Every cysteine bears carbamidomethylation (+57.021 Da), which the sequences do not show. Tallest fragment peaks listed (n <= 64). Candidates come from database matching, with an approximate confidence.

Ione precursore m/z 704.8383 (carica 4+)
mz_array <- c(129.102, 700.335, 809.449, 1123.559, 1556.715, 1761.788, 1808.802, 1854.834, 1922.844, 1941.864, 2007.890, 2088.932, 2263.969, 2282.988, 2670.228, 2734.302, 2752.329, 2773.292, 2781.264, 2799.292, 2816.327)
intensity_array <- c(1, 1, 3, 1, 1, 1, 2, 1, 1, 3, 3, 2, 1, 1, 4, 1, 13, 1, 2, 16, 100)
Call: none found
Neutral mass: 2815.324 Da

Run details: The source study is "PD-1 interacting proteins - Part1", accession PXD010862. The sample is from Mus musculus. Sample conditions: material: CD4+ effector T cells; extract: Strep-Tactin affinity purification of PD-1 complexes. The protein sample was treated with trypsin for digestion. Instrument = Orbitrap Fusion Lumos. Fragment m/z values are singly charged equivalents where a charge could be assigned, and as recorded otherwise.